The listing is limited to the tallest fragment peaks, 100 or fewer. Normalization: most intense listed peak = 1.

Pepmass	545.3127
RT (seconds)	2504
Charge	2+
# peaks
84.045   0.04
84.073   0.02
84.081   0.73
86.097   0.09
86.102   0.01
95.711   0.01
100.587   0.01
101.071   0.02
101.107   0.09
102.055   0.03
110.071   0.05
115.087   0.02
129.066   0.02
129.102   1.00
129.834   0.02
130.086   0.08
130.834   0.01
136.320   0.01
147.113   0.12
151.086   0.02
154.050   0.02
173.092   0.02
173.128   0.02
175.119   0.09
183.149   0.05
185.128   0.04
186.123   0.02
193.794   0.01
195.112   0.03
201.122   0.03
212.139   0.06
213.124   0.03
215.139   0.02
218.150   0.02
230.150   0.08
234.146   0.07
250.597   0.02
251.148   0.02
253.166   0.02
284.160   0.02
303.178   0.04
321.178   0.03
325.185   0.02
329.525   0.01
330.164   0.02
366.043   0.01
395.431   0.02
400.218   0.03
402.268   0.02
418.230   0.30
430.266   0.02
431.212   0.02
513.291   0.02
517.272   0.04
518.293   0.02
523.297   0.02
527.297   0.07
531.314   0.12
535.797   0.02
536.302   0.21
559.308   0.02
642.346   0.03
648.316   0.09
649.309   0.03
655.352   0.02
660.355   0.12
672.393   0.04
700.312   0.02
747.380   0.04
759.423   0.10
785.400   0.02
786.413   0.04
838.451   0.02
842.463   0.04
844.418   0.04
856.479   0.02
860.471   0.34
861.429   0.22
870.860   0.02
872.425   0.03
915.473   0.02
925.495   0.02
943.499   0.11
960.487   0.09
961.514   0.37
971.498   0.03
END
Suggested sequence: KTTVELPSSK
Reliability: almost certain
Elemental formula: C47H84N12O17
Error: +2.8 ppm
Stretches of unproven order: none
Assignments:
84.045,E-H2O immonium
84.081,K-NH3 immonium
86.097,L/I immonium
101.107,a1+
102.055,E immonium
129.102,y1-H2O+
130.086,y1-NH3+
147.113,y1+
173.128,int. TV-CO
201.122,int. TV
212.139,b2-H2O+
213.124,b2-NH3+
230.150,b2+
234.146,y2+
321.178,y3+
330.164,int. TVE
400.218,y4-H2O+
402.268,a4+
418.230,y4+
430.266,b4+
431.212,int. TTVE
531.314,y5+
536.302,p-H2O++
559.308,b5+
642.346,y6-H2O+
660.355,y6+
672.393,b6+
759.423,y7+
842.463,y8-H2O+
856.479,b8+
860.471,y8+
925.495,b9-H2O+
961.514,y9+

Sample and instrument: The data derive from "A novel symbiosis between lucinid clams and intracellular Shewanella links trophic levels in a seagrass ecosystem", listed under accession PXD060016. Sample conditions: organism: Loripes orbiculatus with symbionts (Candidatus Thiodiazotropha taylori, Shewanella sp.); material: gill tissue; setting: intertidal seagrass sediment. Proteolysis was carried out with trypsin. Instrument and fragmentation method: Q Exactive HF, HCD.